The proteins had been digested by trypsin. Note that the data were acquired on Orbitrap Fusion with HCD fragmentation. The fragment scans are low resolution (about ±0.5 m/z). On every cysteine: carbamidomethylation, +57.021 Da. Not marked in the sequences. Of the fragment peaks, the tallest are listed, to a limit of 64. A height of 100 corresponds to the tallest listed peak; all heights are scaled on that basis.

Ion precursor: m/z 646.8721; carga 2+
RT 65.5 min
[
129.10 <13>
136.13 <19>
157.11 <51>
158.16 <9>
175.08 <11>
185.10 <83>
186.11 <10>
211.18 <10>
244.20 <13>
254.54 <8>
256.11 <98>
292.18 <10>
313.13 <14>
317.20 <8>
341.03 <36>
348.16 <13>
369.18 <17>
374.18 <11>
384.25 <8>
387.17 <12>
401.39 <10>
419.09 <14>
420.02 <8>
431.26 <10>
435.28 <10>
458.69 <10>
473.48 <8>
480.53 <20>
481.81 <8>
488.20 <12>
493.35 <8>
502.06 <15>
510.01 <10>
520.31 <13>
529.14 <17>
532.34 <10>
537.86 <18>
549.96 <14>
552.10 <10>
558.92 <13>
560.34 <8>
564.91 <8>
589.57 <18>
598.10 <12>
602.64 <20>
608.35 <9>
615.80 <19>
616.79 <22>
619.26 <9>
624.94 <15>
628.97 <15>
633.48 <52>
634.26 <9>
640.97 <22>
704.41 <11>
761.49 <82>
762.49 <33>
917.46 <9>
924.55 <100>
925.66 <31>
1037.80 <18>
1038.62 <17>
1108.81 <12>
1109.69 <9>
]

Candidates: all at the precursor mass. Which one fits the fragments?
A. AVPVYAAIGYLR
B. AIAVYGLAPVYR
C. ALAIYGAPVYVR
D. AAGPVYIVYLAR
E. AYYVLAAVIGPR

Which one? C, ALAIYGAPVYVR. Count of matched b and y ions: 1 for A, 5 for B, 12 for C, 2 for D and 1 for E.

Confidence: 0.99
Fragment ions:
mz,ion
175.08,y1
633.48,y5
704.41,y6
761.49,y7
924.55,y8
1037.80,y9
1108.81,y10
185.10,b2
256.11,b3
369.18,b4
532.34,b5
589.57,b6
157.11,a2 or y1-18
136.13,immonium Y
762.49,y7+i
925.66,y8+i
1109.69,y10+i